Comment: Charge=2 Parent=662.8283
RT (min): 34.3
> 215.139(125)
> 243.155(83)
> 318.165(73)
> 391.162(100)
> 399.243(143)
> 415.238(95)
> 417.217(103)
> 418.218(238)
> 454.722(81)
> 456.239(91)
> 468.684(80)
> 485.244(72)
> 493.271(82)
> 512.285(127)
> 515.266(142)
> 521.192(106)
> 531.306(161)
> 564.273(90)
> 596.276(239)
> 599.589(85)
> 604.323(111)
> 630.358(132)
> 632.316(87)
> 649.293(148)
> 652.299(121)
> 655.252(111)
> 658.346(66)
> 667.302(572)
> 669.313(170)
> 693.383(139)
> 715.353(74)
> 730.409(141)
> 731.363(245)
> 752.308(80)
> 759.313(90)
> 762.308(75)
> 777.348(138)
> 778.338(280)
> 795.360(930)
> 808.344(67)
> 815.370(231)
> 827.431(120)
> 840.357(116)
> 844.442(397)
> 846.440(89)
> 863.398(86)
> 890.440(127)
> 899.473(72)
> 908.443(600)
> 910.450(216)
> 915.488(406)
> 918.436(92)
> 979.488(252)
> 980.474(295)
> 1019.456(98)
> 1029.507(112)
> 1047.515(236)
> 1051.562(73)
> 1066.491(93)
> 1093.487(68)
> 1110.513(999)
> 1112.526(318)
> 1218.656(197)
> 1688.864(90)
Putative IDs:
#1 TLMALQASTM(ox)NK	very strong
Mods: oxidation on M10
Precursor mass error: -8.0 ppm
Bond coverage: 6 of 11
Order not fixed by the main ion series: T1-L2, S8-K12
Marked peaks: y5 (596.276), y6 (667.302), y7 (795.360), y8 (908.443), y8 2+ (454.722), y9 (979.488), y10 (1110.513), b2 (215.139), b4 (417.217), b6 (658.346), y3-NH3 (391.162), y6-H2O (649.293), y7-CH4SO (731.363), y7-H2O (777.348), y7-NH3 (778.338), y8-CH4SO (844.442), y8-H2O (890.440), y9-CH4SO (915.488), y10-NH3 (1093.487), b5-H2O (512.285), b9-H2O (899.473), a6 (630.358)

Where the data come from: Digestion of the proteins employed trypsin. Run on timsTOF Pro.